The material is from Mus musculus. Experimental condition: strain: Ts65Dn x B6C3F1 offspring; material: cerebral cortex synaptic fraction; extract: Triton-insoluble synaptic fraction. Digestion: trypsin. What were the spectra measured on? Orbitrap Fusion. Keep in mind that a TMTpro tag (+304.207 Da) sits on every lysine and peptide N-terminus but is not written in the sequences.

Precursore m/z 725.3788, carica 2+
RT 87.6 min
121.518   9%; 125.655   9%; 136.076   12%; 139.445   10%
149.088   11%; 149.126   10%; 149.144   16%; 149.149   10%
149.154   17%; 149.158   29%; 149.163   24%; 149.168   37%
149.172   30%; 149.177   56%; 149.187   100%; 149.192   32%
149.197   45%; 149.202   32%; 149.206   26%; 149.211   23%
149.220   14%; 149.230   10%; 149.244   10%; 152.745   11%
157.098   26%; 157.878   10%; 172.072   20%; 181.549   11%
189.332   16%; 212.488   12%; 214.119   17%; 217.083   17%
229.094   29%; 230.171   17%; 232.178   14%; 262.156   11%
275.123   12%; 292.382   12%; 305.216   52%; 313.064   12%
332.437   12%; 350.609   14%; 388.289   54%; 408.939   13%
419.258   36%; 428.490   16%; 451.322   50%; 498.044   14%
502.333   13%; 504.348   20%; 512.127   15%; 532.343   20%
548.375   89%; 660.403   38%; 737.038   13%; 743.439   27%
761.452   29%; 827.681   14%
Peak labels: intact tag 305.216; b1 419.258; a2 504.348; b2 532.343; b3 660.403; b4-18 743.439; b4 761.452
ID: NLQTVNVDEN
Estimated confidence: fairly high, 90%
Other candidates: n/a
Formula: C54[13C]7H101N15[15N]2O23
Theoretical neutral mass: 1448.7432 Da
Explained intensity: 16%
Bond coverage: 4 of 9
Taxon: Mus musculus
Observed mass: 1448.743 Da
Order taken from the database: V5-N10